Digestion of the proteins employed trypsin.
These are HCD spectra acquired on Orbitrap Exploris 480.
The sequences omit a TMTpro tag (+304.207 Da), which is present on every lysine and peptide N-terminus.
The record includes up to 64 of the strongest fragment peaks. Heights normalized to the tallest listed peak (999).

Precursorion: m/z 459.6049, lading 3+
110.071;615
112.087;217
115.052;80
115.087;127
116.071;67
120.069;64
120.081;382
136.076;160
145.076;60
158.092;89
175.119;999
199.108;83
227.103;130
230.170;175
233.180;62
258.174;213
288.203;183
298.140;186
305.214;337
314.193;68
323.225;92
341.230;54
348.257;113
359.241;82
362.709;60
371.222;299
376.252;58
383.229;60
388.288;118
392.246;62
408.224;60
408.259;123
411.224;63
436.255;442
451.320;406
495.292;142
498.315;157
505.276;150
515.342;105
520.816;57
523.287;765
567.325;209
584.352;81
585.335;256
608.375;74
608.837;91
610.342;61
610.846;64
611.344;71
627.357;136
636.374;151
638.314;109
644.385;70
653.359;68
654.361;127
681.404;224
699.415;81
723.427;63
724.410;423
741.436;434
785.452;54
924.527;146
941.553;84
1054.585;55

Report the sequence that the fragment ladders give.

The precursor at m/z 459.6049 with charge 3+ has a neutral mass of 1375.793 Da.

y series from the C-terminal end, starting value H2O + H+ (19.018):
y1 175.119: +156.101 = R
y 515.342: +340.223 = a gap (residues unknown)
y 644.385: +129.043 = E
y 741.436: +97.051 = P
y 941.553: +200.117 = perhaps L/I + S, or T + V (order unknown)
Step from the last y ion to MH+: 435.25 = M with the terminal +304.21

Stepping through the b ions from the N-terminus, beginning from a proton (1.007):
b1 436.255: +435.248 = M with the terminal +304.21
b2 523.287: +87.032 = S
b3 636.374: +113.087 = L/I

Putting the steps together: MSLPE[340.223]R. This is not a full sequence. Leu and Ile weigh the same, so both are written L.

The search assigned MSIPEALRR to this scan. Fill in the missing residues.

ALR accounts for the 340.223 gap (calc. 340.222).
Peptide mass: 1375.793 Da (calculated).

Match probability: 0.99
Fragment ions:
Imm-R-NH3: 112.087
y1-NH3: 158.092
y1: 175.119
PE-CO internal: 199.108
PE internal: 227.103
y4^2: 258.174
PEA internal: 298.140
tag ion: 305.214
y2-NH3: 314.193
ALR internal: 341.230
y6-NH3^2: 362.709
y6^2: 371.222
a1: 408.259
IPEA internal: 411.224
b1: 436.255
a2: 495.292
y4-NH3: 498.315
b2-H2O: 505.276
y4: 515.342
b2: 523.287
PEALR internal: 567.325
a3: 608.375
y5-NH3: 627.357
b3: 636.374
y5: 644.385
y6-H2O: 723.427
y6-NH3: 724.410
y6: 741.436
y8-NH3: 924.527
y8: 941.553